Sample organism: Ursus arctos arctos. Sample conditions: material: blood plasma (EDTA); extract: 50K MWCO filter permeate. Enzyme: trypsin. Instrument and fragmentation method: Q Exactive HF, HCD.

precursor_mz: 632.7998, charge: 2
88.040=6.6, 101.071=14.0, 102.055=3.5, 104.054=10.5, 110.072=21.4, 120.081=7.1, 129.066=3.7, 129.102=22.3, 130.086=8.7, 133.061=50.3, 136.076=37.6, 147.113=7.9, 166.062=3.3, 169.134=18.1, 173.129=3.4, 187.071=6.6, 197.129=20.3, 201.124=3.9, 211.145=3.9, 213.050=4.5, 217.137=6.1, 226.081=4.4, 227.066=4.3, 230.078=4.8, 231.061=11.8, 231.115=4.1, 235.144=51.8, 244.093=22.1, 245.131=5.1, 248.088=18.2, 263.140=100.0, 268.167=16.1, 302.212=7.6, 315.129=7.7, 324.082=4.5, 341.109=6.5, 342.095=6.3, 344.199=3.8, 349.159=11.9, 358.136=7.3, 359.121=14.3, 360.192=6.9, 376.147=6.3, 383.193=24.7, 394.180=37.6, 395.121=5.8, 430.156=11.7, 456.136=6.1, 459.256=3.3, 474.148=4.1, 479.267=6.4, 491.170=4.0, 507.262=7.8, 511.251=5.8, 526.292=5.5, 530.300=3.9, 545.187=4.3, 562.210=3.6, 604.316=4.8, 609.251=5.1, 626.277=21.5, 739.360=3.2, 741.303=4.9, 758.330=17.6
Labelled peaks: 263.140 is b2, 235.144 is a2, 133.061 is y1, 136.076 is immonium Y, 394.180 is b3, 383.193 is int(PVAD), 244.093 is int(DQ), 626.277 is int(PVADQD), 197.129 is int(PV), 248.088 is y2, 169.134 is int(PV-CO), 758.330 is y7, 268.167 is int(PVA), 359.121 is y3-NH3, 101.071 is immonium Q, 231.061 is y2-NH3, 430.156 is int(ADQD), 104.054 is immonium M, 507.262 is b4, 315.129 is int(ADQ), 358.136 is y3-H2O, 187.071 is int(AD), 88.040 is immonium D, 479.267 is a4, 376.147 is y3, 511.251 is int(PVADQ), 245.131 is b2-H2O, 741.303 is y7-NH3, 230.078 is y2-H2O, 604.316 is b5, 545.187 is y5-NH3, 474.148 is y4-NH3, 231.115 is int(VM), 491.170 is y4, 211.145 is int(LP), 344.199 is int(VML), 562.210 is y5
Best match: YVMLPVADQDN
Confidence: confident, 99%
Mods: none
Chemical formula: C55H85N13O19S
Theoretical neutral mass: 1263.5805 Da
Mass error: +3.6 ppm
Bond coverage: 9 of 10
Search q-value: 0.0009
Specificity: one end was not made by the enzyme
Stretches of unproven order: Y1-V2